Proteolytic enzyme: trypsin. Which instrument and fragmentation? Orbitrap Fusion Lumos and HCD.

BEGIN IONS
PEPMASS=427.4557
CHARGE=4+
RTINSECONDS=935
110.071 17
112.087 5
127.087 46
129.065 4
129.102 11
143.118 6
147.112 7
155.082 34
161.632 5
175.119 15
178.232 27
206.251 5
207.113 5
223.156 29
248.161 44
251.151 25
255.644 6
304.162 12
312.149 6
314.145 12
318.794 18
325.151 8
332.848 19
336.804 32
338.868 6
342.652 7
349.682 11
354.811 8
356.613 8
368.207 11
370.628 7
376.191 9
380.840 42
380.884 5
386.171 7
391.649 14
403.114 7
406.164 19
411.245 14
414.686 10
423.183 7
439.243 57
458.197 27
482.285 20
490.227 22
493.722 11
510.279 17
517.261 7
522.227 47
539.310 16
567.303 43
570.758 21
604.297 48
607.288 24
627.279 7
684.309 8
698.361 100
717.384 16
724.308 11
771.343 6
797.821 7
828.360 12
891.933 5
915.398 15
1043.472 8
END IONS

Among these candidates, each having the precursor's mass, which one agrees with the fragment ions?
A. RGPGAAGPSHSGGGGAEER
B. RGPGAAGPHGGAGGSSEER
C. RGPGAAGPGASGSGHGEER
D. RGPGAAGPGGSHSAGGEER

Select C (RGPGAAGPGASGSGHGEER). Counting the matched b and y ions gives 11 for A, 10 for B, 22 for C and 12 for D.

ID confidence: 0.99
Explained peaks: immonium H at 110.071; immonium R-NH3 at 112.087; y1 at 175.119; b6^2 at 255.644; y2 at 304.162; y5^2 at 314.145; y6^2 at 342.652; b4 at 368.207; y12^3 at 380.840; y7^2 at 386.171; y8-NH3^2 at 406.164; a5 at 411.245; y8^2 at 414.686; b5 at 439.243; y9^2 at 458.197; a6 at 482.285; y4 at 490.227; y10^2 at 493.722; b6 at 510.279; y11^2 at 522.227; a7 at 539.310; b7 at 567.303; y12^2 at 570.758; y5 at 627.279; y6 at 684.309; y7 at 771.343; y8 at 828.360; y9 at 915.398
Apparently also in the isolation window: HISPGDTK [z=2] - y1 at 147.112; y2 at 248.161; b2 at 251.151; y5 at 517.261; y6 at 604.297; b6 at 607.288; y7 at 717.384